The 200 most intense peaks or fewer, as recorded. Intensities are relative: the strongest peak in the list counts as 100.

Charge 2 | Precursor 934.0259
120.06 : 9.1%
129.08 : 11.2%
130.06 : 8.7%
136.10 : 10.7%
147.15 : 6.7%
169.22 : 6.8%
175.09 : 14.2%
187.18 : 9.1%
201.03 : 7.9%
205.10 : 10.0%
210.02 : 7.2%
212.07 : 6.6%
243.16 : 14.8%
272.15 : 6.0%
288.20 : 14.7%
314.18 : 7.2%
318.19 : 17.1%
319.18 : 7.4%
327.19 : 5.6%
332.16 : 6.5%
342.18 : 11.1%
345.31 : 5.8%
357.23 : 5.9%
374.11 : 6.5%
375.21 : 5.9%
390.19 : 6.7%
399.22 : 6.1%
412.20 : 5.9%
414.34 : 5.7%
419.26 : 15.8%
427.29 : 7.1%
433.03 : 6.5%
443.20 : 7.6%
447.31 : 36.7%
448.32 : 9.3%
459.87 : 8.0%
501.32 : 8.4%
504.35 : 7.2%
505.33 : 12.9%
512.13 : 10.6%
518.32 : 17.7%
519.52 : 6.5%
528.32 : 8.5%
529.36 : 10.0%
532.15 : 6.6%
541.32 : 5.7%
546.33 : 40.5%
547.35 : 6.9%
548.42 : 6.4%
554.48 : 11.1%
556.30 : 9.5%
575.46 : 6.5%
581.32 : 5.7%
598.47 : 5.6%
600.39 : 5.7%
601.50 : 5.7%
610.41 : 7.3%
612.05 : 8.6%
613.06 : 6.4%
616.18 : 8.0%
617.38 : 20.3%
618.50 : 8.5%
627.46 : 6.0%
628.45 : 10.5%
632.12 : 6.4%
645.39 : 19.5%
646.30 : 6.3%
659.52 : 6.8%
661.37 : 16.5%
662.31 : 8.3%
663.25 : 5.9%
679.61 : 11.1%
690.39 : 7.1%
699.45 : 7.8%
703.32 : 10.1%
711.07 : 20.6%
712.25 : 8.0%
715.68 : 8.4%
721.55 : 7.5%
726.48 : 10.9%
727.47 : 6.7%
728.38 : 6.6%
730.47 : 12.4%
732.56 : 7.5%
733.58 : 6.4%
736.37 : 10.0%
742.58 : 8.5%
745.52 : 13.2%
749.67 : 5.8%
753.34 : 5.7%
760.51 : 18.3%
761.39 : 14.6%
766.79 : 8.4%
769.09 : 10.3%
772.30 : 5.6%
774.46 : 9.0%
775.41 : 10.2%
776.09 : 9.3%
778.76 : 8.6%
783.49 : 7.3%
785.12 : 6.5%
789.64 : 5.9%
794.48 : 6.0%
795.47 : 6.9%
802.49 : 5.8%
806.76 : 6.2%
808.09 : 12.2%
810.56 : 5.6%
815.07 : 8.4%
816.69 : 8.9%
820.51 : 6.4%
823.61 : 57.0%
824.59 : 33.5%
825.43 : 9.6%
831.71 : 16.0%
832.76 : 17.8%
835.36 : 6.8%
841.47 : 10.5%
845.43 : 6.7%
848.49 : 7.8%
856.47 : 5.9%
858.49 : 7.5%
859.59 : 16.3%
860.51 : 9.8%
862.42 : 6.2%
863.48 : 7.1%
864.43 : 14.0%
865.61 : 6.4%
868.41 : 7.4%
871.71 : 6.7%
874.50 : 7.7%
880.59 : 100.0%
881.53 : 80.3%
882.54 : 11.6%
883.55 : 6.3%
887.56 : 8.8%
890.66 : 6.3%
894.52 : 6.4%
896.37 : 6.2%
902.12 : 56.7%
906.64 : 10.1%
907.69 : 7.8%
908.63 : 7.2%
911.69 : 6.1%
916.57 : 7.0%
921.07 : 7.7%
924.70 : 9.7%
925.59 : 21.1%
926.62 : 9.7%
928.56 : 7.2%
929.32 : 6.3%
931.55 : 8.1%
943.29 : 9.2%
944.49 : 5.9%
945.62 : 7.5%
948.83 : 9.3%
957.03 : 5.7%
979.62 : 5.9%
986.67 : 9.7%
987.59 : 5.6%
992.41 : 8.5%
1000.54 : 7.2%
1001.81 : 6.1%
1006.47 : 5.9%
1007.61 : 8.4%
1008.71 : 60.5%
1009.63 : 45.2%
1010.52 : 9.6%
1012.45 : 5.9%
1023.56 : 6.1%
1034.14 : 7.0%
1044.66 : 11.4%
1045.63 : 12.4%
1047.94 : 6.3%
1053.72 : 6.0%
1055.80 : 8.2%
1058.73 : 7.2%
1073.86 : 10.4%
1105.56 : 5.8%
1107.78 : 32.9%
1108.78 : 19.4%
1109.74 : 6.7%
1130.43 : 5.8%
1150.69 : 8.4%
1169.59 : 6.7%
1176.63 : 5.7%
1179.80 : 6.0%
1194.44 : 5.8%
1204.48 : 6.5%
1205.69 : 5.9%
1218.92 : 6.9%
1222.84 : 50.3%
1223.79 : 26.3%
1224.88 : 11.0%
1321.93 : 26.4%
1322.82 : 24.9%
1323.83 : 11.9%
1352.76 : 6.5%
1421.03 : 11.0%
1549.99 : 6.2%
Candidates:
1. GFLEVVDVKGPPNLNIR (0.99)
Molecular formula: C85H139N23O24
Intensity explained: 40%
Protein match: Uncharacterized protein (TGME49_248740, S8G0I2)
Location: 53-69
Species: Toxoplasma gondii
Precursor neutral mass: 1866.037 Da
Stretches of unproven order: G1-F2, P12-N13, L14-N15
Ion assignments: Imm-F = 120.06; y1 = 175.09; b2-H2O = 187.18; b2 = 205.10; y2 = 288.20; b3 = 318.19; a4 = 419.26; b4 = 447.31; b4 isotope = 448.32; a5 = 518.32; b5-H2O = 528.32; b5 = 546.33; b5 isotope = 547.35; y10²⁺ = 554.48; y11²⁺ = 612.05; a6 = 617.38; b6-H2O = 627.46; b6 = 645.39; b6 isotope = 646.30; y13²⁺ = 711.07; y6 = 726.48; y6 isotope = 727.47; a7 = 732.56; b7-H2O = 742.58; b7 = 760.51; y7 = 823.61; y7 isotope = 824.59; b8-H2O = 841.47; b8 = 859.59; b8 isotope = 860.51; y8 = 880.59; y9 = 1008.71; y9 isotope = 1009.63; b10 = 1044.66; y10 = 1107.78; y10 isotope = 1108.78; y11 = 1222.84; y11 isotope = 1223.79; y12 = 1321.93; y12 isotope = 1322.82; b13 = 1352.76; y13 = 1421.03; y14 = 1549.99

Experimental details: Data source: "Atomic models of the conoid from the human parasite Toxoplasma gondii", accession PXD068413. Sample origin: Toxoplasma gondii. Digest: trypsin. These spectra were measured on Orbitrap Eclipse. Fragment masses are of low resolution, good to about 0.5 m/z.